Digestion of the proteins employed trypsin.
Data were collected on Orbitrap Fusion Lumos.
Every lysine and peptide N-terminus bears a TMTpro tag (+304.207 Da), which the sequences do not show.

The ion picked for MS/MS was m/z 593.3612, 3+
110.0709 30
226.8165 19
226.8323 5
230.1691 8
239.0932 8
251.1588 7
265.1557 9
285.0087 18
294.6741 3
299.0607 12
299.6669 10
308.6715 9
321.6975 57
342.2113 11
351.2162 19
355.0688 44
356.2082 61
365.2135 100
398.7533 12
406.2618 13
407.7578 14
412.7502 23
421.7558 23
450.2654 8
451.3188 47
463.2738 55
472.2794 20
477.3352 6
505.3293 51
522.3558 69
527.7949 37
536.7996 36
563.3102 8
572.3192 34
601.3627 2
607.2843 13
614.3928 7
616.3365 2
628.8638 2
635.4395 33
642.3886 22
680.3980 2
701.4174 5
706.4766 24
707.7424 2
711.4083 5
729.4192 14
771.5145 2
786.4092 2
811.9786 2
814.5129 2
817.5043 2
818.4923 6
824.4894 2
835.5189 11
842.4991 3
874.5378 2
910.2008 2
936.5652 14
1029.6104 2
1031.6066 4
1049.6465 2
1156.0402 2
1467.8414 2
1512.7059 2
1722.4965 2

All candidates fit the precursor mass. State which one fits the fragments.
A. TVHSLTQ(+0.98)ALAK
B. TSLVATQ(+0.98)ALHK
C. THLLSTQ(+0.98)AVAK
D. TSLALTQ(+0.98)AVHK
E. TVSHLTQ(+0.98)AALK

Which one? A, TVHSLTQ(+0.98)ALAK. Matched b and y ion counts: 19 for A, 2 for B, 4 for C, 2 for D and 15 for E.

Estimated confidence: 0.99
Interpreted peaks: 110.0709 is H immonium, 321.6975 is b3++, 356.2082 is b4-H2O++, 365.2135 is b4++, 406.2618 is b1+, 412.7502 is b5-H2O++, 421.7558 is b5++, 451.3188 is y1+, 463.2738 is b6-H2O++, 472.2794 is b6++, 477.3352 is a2+, 505.3293 is b2+, 522.3558 is y2+, 527.7949 is b7-H2O++, 536.7996 is b7++, 563.3102 is b8-H2O++, 572.3192 is b8++, 614.3928 is a3+, 628.8638 is b9++, 635.4395 is y3+, 642.3886 is b3+, 706.4766 is y4+, 711.4083 is b4-H2O+, 729.4192 is b4+, 814.5129 is a5+, 818.4923 is y5-NH3+, 824.4894 is b5-H2O+, 835.5189 is y5+, 842.4991 is b5+, 936.5652 is y6+, 1049.6465 is y7+